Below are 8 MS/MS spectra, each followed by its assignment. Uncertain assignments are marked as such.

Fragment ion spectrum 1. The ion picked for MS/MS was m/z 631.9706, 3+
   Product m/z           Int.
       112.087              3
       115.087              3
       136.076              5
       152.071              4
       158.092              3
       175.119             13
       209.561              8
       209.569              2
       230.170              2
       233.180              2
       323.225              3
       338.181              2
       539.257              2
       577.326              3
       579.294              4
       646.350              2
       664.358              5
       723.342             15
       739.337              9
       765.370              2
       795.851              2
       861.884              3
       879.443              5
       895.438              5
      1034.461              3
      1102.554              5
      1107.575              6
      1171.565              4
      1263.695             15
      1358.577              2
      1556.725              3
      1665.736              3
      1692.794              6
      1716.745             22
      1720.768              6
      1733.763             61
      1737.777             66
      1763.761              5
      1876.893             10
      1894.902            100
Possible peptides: no confident match
Neutral mass: 1892.890 Da

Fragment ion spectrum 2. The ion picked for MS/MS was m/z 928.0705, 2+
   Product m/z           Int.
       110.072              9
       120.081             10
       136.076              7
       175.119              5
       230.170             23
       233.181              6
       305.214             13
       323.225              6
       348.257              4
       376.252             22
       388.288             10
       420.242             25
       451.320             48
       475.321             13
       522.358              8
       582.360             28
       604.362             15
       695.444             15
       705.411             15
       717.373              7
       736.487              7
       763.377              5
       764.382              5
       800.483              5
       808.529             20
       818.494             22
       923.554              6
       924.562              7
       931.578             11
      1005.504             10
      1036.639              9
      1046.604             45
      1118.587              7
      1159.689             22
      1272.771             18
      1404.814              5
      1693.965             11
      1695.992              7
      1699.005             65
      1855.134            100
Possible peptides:
1. (tmtpro)-AVETLLDLIMK(tmtpro) with an M+1 precursor (0.99)
Chemical formula: C72[13C]14H150N14[15N]4O23S | Theoretical neutral mass: 1853.1193 Da | Share of listed intensity explained: 50% | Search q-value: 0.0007 | Taxon: Python bivittatus | Neutral mass: 1854.126 Da (M+1 peak)
Fragment annotation:
ion	m/z
y1	451.320
y2	582.360
y3	695.444
y4	808.529
y5	923.554
y6	1036.639
b1	376.252
b2	475.321
b3	604.362
b4	705.411
b5	818.494
b6	931.578
b7	1046.604
b8	1159.689
b9	1272.771
b5-H2O	800.483
a1	348.257
tag ion	305.214
y5 isotope	924.562

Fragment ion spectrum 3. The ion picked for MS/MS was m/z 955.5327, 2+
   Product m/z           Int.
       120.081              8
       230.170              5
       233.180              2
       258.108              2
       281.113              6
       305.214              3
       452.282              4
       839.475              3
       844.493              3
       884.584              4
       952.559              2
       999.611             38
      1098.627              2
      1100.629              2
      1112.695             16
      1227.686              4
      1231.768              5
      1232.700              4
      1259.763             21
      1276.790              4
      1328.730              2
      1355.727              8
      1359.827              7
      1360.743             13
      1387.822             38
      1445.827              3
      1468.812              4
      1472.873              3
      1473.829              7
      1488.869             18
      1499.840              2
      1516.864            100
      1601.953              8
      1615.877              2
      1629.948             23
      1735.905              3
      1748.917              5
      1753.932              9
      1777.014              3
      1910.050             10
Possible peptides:
1. (tmtpro)-FK(tmtpro)DIFQEIFD (0.99)
Chemical formula: C79[13C]14H138N14[15N]4O24 | Theoretical neutral mass: 1909.0482 Da | Share of listed intensity explained: 78% | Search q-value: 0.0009 | Taxon: Python bivittatus | Neutral mass: 1909.051 Da
Fragment annotation:
ion	m/z
y2	281.113
b1	452.282
b2	884.584
b3	999.611
b4	1112.695
b5	1259.763
b6	1387.822
b7	1516.864
b8	1629.948
b9	1777.014
b7-NH3	1499.840
a5	1231.768
a6	1359.827
a7	1488.869
a8	1601.953
prec	1910.050
internal-QE	258.108
imm. F	120.081
tag ion	305.214

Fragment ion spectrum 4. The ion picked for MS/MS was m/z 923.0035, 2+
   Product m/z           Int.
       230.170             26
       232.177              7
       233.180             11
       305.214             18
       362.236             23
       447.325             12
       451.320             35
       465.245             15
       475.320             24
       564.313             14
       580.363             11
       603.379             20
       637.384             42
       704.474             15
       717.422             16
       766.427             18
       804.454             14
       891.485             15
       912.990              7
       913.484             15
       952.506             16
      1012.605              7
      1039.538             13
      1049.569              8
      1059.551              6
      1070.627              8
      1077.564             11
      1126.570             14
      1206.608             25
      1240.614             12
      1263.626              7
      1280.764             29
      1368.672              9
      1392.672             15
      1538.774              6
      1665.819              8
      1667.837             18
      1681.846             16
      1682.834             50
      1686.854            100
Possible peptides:
1. (tmtpro)-GIQNSSWEGEK(tmtpro) with an M+2 precursor (0.99)
Chemical formula: C68[13C]14H129N17[15N]4O26 | Theoretical neutral mass: 1841.9769 Da | Share of listed intensity explained: 55% | Taxon: Python bivittatus | Neutral mass: 1843.992 Da (M+2 peak)
Fragment annotation:
ion	m/z
y1	451.320
y2	580.363
y3	637.384
y4	766.427
y5	952.506
y6	1039.538
y7	1126.570
y8	1240.614
y9	1368.672
b1	362.236
b2	475.320
b3	603.379
b4	717.422
b5	804.454
b6	891.485
b7	1077.564
b8	1206.608
b9	1263.626
b10	1392.672
b7-H2O	1059.551
a2	447.325
a7	1049.569
prec-H2O 2+	912.990
prec-NH3 2+	913.484
tag ion	305.214

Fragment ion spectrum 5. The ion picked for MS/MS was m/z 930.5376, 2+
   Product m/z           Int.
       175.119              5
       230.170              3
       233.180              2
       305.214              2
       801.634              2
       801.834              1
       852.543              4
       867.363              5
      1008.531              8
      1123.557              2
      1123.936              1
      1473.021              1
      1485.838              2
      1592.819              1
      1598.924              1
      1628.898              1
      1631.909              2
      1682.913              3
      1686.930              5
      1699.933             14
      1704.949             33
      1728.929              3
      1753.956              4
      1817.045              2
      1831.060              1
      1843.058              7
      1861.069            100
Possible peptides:
1. (tmtpro)-K(tmtpro)DTVSSSTALSR (0.90)
Chemical formula: C66[13C]14H140N18[15N]4O27 | Theoretical neutral mass: 1859.0609 Da | Share of listed intensity explained: 11% | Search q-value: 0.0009 | Taxon: Python bivittatus | Neutral mass: 1859.061 Da
Fragment annotation:
ion	m/z
y1	175.119
y10	1008.531
y11	1123.557
b2	852.543
b9	1485.838
b10	1598.924
tag ion	305.214

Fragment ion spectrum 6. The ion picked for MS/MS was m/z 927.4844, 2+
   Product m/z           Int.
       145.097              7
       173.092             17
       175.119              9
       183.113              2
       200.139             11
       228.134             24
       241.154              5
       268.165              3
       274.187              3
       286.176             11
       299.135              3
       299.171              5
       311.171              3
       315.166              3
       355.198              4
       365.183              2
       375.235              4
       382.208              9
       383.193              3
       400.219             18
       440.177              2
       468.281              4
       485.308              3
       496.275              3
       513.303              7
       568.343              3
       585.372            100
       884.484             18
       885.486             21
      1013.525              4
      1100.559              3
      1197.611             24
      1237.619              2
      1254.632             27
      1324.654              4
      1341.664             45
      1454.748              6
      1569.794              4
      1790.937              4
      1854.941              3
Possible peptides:
1. TAINISGPSEPSDPITVR (0.99)
Chemical formula: C79H132N22O29 | Theoretical neutral mass: 1852.9531 Da | Share of listed intensity explained: 91% | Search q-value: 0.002 | Taxon: Python bivittatus | Neutral mass: 1852.954 Da
Fragment annotation:
ion	m/z
y1	175.119
y2	274.187
y3	375.235
y5	585.372
y8	884.484
y9	1013.525
y10	1100.559
y11	1197.611
y12	1254.632
y13	1341.664
y14	1454.748
b2	173.092
b3	286.176
b4	400.219
b5	513.303
y5-NH3	568.343
b3-H2O	268.165
b4-H2O	382.208
b4-NH3	383.193
b5-NH3	496.275
a2	145.097
a5	485.308
internal-IN-CO	200.139
internal-IN	228.134
internal-AIN	299.171
internal-NIS	315.166
internal-ISGP	355.198
y8 isotope	885.486

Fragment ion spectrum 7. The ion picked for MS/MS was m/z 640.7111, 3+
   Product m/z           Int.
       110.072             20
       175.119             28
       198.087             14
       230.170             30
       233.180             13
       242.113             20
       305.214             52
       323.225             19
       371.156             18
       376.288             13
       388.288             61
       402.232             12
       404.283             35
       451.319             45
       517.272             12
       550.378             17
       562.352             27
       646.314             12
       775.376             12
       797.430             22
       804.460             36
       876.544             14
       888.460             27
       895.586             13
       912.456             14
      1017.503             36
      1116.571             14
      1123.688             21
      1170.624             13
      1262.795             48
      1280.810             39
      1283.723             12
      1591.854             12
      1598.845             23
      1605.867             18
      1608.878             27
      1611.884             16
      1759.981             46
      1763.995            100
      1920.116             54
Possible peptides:
1. (tmtpro)-K(tmtpro)GTIDC(cam)WK(tmtpro) (0.85)
Chemical formula: C68[13C]21H145N15[15N]6O22S | Theoretical neutral mass: 1919.1120 Da | Share of listed intensity explained: 24% | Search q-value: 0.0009 | Taxon: Python bivittatus | Neutral mass: 1919.111 Da
Fragment annotation:
ion	m/z
y1	451.319
y3	797.430
y4	912.456
b3	895.586
b5	1123.688
b5 2+	562.352
b6	1283.723
prec	1920.116
tag ion	305.214

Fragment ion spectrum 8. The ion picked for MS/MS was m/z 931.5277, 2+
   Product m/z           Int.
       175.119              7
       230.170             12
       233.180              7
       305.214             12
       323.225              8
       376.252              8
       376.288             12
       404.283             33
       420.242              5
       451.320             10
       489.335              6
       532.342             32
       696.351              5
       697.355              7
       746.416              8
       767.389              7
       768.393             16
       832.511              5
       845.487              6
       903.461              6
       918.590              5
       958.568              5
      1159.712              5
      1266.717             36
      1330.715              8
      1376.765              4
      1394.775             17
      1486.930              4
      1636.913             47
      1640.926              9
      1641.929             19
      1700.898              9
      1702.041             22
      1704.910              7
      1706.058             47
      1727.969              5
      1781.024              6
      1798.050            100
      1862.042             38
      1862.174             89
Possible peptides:
1. (tmtpro)-VQPQM(ox)LVAGATSIAR (0.85)
2. (tmtpro)-VQP(ox)QMLVAGATSIAR (0.05)
The site of the modification is ambiguous.
Chemical formula: C74[13C]7H141N21[15N]2O24S | Theoretical neutral mass: 1861.0416 Da | Share of listed intensity explained: 31% | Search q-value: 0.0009 | Taxon: Python bivittatus | Neutral mass: 1861.041 Da
Fragment annotation for the leading candidate:
ion	m/z
y1	175.119
y8	746.416
y9	845.487
y10	958.568
y13	1330.715
b1	404.283
b2	532.342
y13-CH4SO	1266.717
y14-CH4SO	1394.775
a1	376.288
prec	1862.042
tag ion	305.214

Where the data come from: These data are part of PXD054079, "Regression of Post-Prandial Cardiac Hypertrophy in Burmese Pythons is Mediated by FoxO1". In terms of species, the sample is from Python bivittatus. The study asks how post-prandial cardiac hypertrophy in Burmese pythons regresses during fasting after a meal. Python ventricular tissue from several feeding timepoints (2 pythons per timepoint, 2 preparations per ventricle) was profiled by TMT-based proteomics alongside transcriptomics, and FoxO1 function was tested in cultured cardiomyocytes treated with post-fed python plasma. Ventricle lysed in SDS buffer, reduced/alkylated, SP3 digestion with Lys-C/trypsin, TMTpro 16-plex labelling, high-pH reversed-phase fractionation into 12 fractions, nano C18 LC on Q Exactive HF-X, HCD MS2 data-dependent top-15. The protein sample was treated with trypsin for digestion. The spectra were recorded on Q Exactive HF-X. Peaks come from MaxQuant's processed lists, in which most multiply charged fragments are given as 1+.